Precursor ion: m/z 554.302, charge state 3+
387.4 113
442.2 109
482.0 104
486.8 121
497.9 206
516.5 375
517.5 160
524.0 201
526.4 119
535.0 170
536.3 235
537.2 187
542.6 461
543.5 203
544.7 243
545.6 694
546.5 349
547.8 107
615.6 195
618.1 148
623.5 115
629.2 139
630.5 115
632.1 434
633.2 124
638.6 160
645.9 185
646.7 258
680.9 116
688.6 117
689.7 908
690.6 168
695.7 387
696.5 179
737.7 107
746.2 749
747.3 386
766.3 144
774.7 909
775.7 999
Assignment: LGLDFKDEQVELVR (0.99)
Calculated mass: 1659.8832 Da
Explained intensity: 36%
Cleavages seen: 7 of 13
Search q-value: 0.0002
Order not shown by the fragments: F5-Q9, L12-R14
Interpreted peaks:
| m/z | ion |
|---|---|
| 387.4 | y3 |
| 516.5 | y4 |
| 615.6 | y5 |
| 632.1 | y10 2+ |
| 689.7 | y11 2+ |
| 746.2 | y12 2+ |
| 774.7 | y13 2+ |
| 524.0 | b9 2+ |
| 517.5 | y4 isotope |

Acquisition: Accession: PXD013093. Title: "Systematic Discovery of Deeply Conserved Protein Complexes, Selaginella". Taxon: Selaginella moellendorffii. The sample: run type: fraction series; material: green tissue; extract: native protein extract, size exclusion chromatography; fraction: SEC fraction 20. Enzyme: trypsin. What were the spectra measured on? Orbitrap Fusion Lumos. MS2 resolution: low (0.5 m/z tolerance).